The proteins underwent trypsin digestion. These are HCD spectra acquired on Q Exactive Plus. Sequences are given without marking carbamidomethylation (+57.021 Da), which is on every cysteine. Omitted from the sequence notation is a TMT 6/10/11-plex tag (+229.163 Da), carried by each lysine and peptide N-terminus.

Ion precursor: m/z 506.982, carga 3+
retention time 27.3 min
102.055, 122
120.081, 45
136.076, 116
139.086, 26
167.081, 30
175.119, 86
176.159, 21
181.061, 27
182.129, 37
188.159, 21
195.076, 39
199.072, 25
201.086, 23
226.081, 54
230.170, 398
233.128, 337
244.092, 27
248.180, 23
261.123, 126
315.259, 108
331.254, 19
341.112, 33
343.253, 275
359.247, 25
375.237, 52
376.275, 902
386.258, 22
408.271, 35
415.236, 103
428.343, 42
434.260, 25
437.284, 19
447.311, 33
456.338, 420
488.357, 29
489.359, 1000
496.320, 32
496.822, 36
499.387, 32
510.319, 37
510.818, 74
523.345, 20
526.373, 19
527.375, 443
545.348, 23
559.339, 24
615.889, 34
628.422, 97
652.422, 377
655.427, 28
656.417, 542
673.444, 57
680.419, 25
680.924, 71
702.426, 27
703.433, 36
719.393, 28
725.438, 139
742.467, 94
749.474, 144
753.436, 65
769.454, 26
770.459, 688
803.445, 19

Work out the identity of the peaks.
102.055 is imm. E; 136.076 is imm. Y; 201.086 is int AE; 226.081 is int EN-H2O; 230.170 is tag ion; 233.128 is int PY-CO; 244.092 is int EN; 261.123 is int PY; 315.259 is a1; 343.253 is b1; 359.247 is y1-NH3; 375.237 is y4++; 376.275 is y1; 428.343 is a2; 456.338 is b2; 489.359 is y2; 527.375 is b3; 628.422 is a4; 652.422 is y3; 656.417 is b4; 742.467 is a5; 749.474 is y4; 753.436 is b5-NH3; 770.459 is b5

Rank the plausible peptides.
1. LLAENPYIK	confident

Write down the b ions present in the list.
b1, b2, b3, b4 and b5.

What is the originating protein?
AP-3 complex subunit delta-1 (AP3D1, A0A8V1AAZ3), residues 964 to 972.